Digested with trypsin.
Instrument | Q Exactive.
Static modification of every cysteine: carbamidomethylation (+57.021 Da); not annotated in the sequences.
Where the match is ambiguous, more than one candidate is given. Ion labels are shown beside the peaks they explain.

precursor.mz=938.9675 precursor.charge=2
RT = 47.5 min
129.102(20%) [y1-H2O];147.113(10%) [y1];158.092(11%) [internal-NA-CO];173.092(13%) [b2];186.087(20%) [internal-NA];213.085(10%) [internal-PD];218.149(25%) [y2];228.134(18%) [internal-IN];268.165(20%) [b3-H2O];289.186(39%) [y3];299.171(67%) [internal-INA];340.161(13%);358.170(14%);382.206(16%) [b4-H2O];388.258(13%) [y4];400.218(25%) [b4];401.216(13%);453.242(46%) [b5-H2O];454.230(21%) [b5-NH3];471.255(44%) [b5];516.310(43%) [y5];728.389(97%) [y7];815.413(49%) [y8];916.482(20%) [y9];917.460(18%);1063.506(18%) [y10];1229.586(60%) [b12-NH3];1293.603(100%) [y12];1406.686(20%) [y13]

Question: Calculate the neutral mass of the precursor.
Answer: Multiplying (m/z − 1.00728) by 2 gives a neutral mass of 1875.920 Da.

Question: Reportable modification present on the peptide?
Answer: Yes, namely oxidation on M9.

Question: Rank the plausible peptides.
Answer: ATINALTEM[Oxidation]TSPDQVAAK
Assignment confidence: secure